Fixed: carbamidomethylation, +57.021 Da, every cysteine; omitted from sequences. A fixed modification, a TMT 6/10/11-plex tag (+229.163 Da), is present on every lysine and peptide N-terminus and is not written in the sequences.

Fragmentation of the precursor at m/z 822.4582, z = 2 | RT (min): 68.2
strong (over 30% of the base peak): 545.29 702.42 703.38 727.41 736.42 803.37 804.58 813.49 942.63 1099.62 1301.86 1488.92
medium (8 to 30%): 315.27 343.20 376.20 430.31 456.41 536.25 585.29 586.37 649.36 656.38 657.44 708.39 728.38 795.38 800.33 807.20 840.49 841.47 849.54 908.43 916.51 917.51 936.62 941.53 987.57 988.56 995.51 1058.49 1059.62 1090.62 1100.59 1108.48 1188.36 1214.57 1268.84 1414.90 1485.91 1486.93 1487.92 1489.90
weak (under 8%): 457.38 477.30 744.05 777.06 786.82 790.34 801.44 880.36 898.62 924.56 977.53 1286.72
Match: LSDYSLSLCK
Est. probability: 99%
Also possible: none
Modified residues: only the fixed ones
Elemental formula: C67[13C]8H124N14[15N]2O22S
Calculated monoisotopic mass: 1642.9006 Da
Mass error: +0.8 ppm
Bond coverage: 9 of 9
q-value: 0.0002
Stretches of unproven order: none
Fragment annotation:
545.29	b3+
1099.62	y7+
1301.86	y9+
813.49	precursor-H2O++
736.42	y4+
936.62	y6+
343.20	b1+
795.38	b5+
536.25	y2+
376.20	y1+
649.36	y3+
708.39	b4+
908.43	b6+
995.51	b7+
1100.59	y7+ isotope
849.54	y5+
315.27	a1+
1108.48	b8+
1090.62	b8-H2O+
430.31	b2+
1214.57	y8+
977.53	b7-H2O+

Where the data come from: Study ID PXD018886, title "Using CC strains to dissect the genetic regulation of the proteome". The origin of the sample is Mus musculus. Liver proteomes from male and female mice of 58 Collaborative Cross inbred strains were profiled to study genetic and sex regulation of protein abundance and map protein QTLs. Samples were multiplexed in twelve TMT11plex sets with a pooled reference channel, each fractionated before LC-MS/MS. Protease: trypsin. The instrument in this experiment was Orbitrap Fusion Lumos; ions were fragmented by CID. Low-resolution MS/MS; allow 0.5 m/z on fragment masses.